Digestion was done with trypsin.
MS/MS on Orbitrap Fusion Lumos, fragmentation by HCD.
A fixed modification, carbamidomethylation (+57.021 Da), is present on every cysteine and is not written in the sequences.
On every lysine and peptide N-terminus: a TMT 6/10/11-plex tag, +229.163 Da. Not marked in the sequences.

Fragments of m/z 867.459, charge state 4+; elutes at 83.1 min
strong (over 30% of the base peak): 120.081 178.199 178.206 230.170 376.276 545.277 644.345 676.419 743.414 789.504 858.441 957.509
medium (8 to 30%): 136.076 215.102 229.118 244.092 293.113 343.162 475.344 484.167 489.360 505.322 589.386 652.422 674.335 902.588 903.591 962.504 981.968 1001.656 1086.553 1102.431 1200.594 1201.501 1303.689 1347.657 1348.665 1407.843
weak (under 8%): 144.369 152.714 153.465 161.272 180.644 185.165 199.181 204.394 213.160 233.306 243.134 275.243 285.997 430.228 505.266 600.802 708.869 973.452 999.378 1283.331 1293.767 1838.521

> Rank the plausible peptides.
AEDVVDVENFLEENEVLYEVLISNVK - 0.99

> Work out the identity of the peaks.
120.081 → imm(F)
136.076 → imm(Y)
185.165 → internal VL-CO
213.160 → internal VL
215.102 → internal DV
229.118 → internal VE
230.170 → cleaved tag
243.134 → internal LE
244.092 → internal EN
293.113 → internal YE
343.162 → internal VEN
376.276 → y1
475.344 → y2
505.266 → internal EVLY
545.277 → b3
589.386 → y3
644.345 → b4
676.419 → y4
743.414 → b5
789.504 → y5
858.441 → b6
902.588 → y6
903.591 → y6 isotope
957.509 → b7
1001.656 → y7
1086.553 → b8
1200.594 → b9
1293.767 → y9
1347.657 → b10
1348.665 → b10 isotope

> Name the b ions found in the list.
b3, b4, b5, b6, b7, b8, b9 and b10.